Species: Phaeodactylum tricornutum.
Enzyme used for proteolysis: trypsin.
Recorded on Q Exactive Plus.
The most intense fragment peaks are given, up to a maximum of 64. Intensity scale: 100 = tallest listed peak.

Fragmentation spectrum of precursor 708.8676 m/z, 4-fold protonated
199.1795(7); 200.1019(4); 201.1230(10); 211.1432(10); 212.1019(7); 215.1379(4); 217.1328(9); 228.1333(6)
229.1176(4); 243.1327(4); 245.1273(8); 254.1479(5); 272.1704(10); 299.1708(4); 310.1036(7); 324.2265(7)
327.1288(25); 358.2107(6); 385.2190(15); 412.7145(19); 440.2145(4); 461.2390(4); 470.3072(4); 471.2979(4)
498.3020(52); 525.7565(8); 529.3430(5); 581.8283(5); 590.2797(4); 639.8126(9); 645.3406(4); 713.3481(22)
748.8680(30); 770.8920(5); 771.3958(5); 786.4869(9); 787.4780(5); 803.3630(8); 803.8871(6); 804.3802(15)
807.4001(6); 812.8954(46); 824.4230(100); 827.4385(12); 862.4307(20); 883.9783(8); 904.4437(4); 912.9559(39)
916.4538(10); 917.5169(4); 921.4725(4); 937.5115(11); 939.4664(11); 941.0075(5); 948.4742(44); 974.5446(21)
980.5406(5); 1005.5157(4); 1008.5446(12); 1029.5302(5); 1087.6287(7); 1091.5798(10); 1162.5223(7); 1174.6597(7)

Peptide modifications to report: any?
Yes (carbamidomethylation on C18).

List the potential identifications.
RVELPNDLATVQAFVEEC[Carbamidomethyl]VFSRPR
Estimated confidence: secure, 99%

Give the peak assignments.
200.1019 [int(QA)]; 201.1230 [int(TV)]; 211.1432 [int(LP)]; 212.1019 [int(PN)]; 215.1379 [int(EL-CO)]; 228.1333 [int(VQ)]; 229.1176 [int(VE)]; 243.1327 [int(EL)]; 272.1704 [y2]; 299.1708 [int(VQA)]; 327.1288 [int(PND)]; 385.2190 [b3]; 412.7145 [b7++]; 440.2145 [int(LPND)]; 461.2390 [y7++]; 470.3072 [a4]; 498.3020 [b4]; 525.7565 [y8++]; 590.2797 [y9++]; 639.8126 [y10++]; 645.3406 [y5-NH3]; 713.3481 [y11++]; 748.8680 [y12++]; 803.8871 [y13-H2O++]; 804.3802 [y13-NH3++]; 807.4001 [b7-NH3]; 812.8954 [y13++]; 824.4230 [b7]; 862.4307 [y14++]; 904.4437 [y7-NH3]; 912.9559 [y15++]; 921.4725 [y7]; 937.5115 [b8]; 939.4664 [y16-H2O++]; 948.4742 [y16++]; 1008.5446 [b9]; 1091.5798 [b10-H2O]; 1162.5223 [y9-NH3]

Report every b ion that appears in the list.
b3, b4, b7, b8 and b9.

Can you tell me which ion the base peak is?
m/z 824.4230 is identified as b7, representing the first 7 residues (RVELPND), charge 1+.